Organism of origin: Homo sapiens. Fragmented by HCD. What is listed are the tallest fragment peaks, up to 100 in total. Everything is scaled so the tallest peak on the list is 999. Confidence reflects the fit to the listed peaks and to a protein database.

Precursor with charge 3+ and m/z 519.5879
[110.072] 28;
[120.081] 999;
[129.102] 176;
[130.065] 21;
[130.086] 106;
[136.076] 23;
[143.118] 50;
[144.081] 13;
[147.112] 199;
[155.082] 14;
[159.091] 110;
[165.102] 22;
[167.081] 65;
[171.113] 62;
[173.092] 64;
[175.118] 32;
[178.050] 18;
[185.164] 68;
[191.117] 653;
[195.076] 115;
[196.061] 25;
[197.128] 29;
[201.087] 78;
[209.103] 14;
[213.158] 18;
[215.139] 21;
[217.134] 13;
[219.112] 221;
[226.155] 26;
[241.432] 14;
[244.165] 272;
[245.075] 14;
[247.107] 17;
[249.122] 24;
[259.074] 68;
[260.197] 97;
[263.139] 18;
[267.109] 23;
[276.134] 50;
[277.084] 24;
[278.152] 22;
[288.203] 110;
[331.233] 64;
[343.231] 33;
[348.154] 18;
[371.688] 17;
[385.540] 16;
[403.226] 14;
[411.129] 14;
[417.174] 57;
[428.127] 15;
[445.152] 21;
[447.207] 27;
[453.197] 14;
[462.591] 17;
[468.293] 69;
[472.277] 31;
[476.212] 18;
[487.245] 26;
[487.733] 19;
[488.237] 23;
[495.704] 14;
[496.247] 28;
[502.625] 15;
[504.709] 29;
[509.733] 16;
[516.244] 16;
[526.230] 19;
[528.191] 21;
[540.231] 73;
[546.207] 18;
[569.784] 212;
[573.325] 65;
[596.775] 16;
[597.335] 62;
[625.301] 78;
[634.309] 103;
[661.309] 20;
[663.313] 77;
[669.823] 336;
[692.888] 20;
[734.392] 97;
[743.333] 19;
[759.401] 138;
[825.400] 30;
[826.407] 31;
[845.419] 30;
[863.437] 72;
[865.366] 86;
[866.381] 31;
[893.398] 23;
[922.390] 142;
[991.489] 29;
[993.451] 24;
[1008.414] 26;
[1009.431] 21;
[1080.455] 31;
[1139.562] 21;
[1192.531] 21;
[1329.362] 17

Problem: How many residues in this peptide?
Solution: Length: 13 residues.

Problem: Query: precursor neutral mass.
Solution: 1555.742 Da, from (m/z − 1.00728) × 3.

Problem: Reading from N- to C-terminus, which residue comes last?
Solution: Lysine, symbol K.

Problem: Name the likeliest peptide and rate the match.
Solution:
1) AFAEFQEHEHALK 99%

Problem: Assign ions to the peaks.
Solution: 120.08 [F immonium], 191.12 [a2], 669.82 [y11++], 219.11 [b2], 569.78 [y9++], 147.11 [y1], 129.10 [y1-H2O], 130.09 [y1-NH3], 634.31 [y10++], 260.20 [y2], 734.39 [y6], 201.09 [int AE], 625.30 [y10-H2O++], 863.44 [y7], 468.29 [y4], 331.23 [y3], 173.09 [int AE-CO], 597.34 [y5], 276.13 [int FQ], 845.42 [y7-H2O], 991.49 [y8], 496.25 [y8++], 110.07 [H immonium], 487.25 [y8-H2O++], 267.11 [int EH], 488.24 [y8-NH3++ isotope], 661.31 [y11-NH3++], 487.73 [y8-NH3++], 348.15 [int FAE], 476.21 [int AEFQ], 209.10 [int HA]

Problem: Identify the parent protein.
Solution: RNA-binding protein 28 (RBM28, Q9NW13), residues 543 to 555.